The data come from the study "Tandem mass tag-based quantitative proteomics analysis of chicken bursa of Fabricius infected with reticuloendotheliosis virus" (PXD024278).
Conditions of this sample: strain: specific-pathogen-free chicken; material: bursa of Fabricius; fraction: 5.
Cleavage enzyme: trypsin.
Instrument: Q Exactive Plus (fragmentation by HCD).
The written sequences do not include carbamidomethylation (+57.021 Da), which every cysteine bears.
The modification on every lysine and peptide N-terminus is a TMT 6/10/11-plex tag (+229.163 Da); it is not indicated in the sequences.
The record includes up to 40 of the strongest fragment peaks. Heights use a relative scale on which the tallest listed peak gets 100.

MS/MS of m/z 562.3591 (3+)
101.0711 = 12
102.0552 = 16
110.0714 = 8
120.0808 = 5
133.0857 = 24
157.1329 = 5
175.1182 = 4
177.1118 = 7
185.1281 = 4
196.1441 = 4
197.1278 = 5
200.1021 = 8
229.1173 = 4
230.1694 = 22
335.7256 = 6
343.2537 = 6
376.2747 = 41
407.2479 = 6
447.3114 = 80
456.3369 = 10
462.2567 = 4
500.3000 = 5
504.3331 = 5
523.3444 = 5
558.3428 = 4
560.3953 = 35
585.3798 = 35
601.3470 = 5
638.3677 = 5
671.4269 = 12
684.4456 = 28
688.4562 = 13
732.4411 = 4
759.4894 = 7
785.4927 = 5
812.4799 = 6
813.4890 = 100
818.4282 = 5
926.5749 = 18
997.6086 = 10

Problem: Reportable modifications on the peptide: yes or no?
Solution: Negative.

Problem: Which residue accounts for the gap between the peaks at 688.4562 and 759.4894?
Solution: Observed difference: 71.0332. Matching residue: alanine (A). Residue mass: 71.0371.

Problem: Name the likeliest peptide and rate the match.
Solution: LLEVELAQLAK
ID confidence: 99%
Other candidates: none found

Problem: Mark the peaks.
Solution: immonium Q at 101.0711 | immonium E at 102.0552 | internal LA-CO at 157.1329 | internal LA at 185.1281 | internal AQ at 200.1021 | internal EV at 229.1173 | intact tag at 230.1694 | b1 at 343.2537 | y1 at 376.2747 | y2 at 447.3114 | b2 at 456.3369 | y3 at 560.3953 | b3 at 585.3798 | y4-NH3 at 671.4269 | b4 at 684.4456 | y4 at 688.4562 | y5 at 759.4894 | a5 at 785.4927 | b5 at 813.4890 | b6 at 926.5749 | b7 at 997.6086

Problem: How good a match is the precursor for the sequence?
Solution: Theoretical m/z = 562.3586, thus error = +0.8 ppm.